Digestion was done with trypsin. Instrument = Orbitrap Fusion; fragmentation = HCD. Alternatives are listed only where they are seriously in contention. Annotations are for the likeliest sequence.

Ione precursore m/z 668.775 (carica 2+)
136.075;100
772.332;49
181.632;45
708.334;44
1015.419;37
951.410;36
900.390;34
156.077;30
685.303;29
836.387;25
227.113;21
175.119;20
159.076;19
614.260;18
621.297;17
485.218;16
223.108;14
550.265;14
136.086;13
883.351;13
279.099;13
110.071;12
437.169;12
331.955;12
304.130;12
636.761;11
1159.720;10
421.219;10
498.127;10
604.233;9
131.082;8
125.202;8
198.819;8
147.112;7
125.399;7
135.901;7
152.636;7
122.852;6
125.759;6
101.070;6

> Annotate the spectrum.
175.119 y1 | 485.218 y3 | 614.260 y4 | 685.303 y5 | 772.332 y6 | 900.390 y7 | 159.076 b2 | 437.169 b4 | 1015.419 b9 | 421.219 y3-CH4SO | 550.265 y4-CH4SO | 621.297 y5-CH4SO | 708.334 y6-CH4SO | 836.387 y7-CH4SO | 883.351 y7-NH3 | 304.130 b3-H2O | 131.082 a2 | 279.099 internal-YD | 101.070 Q immonium | 136.075 Y immonium

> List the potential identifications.
ASYDQSAEYM[Oxidation]R, 0.99

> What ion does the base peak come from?
You are looking at Y immonium at m/z 136.075, which corresponds to the immonium ion of tyrosine.

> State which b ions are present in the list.
b2, b4 and b9.

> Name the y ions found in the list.
y1, y3, y4, y5, y6 and y7.